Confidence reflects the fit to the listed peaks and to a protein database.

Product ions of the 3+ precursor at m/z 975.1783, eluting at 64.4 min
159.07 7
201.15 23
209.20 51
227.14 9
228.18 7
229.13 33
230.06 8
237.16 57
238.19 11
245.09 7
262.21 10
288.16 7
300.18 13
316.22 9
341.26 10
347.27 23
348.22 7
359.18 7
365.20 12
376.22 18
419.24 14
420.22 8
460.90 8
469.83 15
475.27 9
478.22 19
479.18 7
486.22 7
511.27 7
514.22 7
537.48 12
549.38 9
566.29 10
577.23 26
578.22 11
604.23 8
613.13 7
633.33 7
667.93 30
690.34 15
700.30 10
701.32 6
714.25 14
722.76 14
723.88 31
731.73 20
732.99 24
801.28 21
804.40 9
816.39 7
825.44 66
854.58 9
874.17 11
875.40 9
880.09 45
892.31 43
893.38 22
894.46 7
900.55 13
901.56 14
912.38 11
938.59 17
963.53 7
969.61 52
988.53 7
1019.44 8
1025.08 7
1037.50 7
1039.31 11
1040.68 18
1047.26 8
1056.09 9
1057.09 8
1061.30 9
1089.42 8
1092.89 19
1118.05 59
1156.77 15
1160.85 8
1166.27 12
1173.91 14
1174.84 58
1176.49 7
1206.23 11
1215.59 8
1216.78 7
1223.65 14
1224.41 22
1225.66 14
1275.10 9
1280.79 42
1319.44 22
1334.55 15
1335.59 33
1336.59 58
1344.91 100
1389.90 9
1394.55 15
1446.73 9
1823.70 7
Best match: HVQLVLGQLIDENYLDRLAEEVNDK
Conf.: 0.99
Theoretical neutral mass: 2922.5087 Da; Mass error: +1.5 ppm; Share of listed intensity explained: 24%; Cleavages seen: 17 of 24; Order not fixed by the main ion series: H1-V2, E12-N13, Y14-D16, R17-L18, A19-E20, D24-K25
Peak annotations: 209.20 a2; 237.16 b2; 245.09 y2-17; 262.21 y2; 359.18 y3-17; 365.20 b3; 376.22 y3; 475.27 y4; 478.22 b4; 479.18 b4 M+1; 537.48 y9^2+; 577.23 b5; 578.22 b5 M+1; 604.23 y5; 690.34 b6; 723.88 y12-18^2+; 732.99 y12^2+; 804.40 y7; 854.58 y14^2+; 912.38 y15^2+; 988.53 b9; 1025.08 y17^2+; 1089.42 y18^2+; 1160.85 b20^2+; 1173.91 y20^2+; 1223.65 y21^2+; 1275.10 b22^2+

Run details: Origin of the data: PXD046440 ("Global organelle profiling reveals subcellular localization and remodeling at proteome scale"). The study's record names Homo sapiens and Human coronavirus OC43. The sample: strain: HEK293; material: cells. The protease here was trypsin. The spectra come from Orbitrap Fusion Lumos, and fragmentation was by HCD. MS2 resolution: low (0.5 m/z tolerance).